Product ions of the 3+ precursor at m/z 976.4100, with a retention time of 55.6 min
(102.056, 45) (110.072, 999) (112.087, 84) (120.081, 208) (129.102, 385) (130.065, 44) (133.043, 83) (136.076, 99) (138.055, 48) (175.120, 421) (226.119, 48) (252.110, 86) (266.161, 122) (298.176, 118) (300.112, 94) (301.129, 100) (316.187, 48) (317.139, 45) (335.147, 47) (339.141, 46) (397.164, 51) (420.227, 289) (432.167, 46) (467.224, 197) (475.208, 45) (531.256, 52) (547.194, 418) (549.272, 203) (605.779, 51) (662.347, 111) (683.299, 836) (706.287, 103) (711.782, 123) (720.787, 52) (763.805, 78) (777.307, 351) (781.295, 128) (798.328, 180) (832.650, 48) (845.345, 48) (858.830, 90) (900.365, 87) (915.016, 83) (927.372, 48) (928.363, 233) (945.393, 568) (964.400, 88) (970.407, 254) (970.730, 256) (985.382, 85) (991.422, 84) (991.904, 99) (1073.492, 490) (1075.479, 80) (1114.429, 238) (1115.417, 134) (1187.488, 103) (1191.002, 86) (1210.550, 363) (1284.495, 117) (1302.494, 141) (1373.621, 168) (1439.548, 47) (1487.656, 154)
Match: C[+57.0215]RDDSFFGETSHNYHKFDSEYER as its M+1 isotope
Confidence: 90%
Modifications: carbamidomethylation on C1
Chemical formula: C126H172N36O44S
Theoretical neutral mass: 2925.2049 Da
Explained intensity: 73%
Bonds covered: 17 of 22
Protein: Matrin-3 (MATR3, P43243)
Protein's organism: Homo sapiens
Measured neutral mass: 2926.208 Da (M+1 peak)
Order taken from the database: C1-R2, S5-F6, T10-S11, S19-E20, Y21-E22
Ions assigned: 102.056 [imm(E)], 110.072 [imm(H)], 112.087 [imm(R-NH3)], 120.081 [imm(F)], 133.043 [a1], 136.076 [imm(Y)], 175.120 [y1], 252.110 [HN internal], 266.161 [HK internal], 300.112 [b2-NH3], 301.129 [YH internal], 317.139 [b2], 339.141 [SHN internal], 432.167 [b3], 467.224 [y3], 547.194 [b4], 605.779 [y9(2+)], 683.299 [y5], 711.782 [b12-NH3(2+)], 777.307 [b13(2+)], 781.295 [b6], 798.328 [y6], 900.365 [a7], 927.372 [b15(2+)], 928.363 [b7], 945.393 [y7], 970.407 [p-NH3(3+)], 985.382 [b8], 991.422 [b16(2+)], 1073.492 [y8], 1114.429 [b9], 1210.550 [y9], 1284.495 [b11-H2O], 1302.494 [b11], 1373.621 [y10], 1487.656 [y11]

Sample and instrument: Taxonomy: Homo sapiens. Conditions of this sample: material: peripheral blood mononuclear cells; treatment: inflammatory stimulation; extract: nuclear proteins; method: Q Exactive LC-MS/MS. The peptides come from proteins digested with trypsin. Precursor fragmentation: HCD.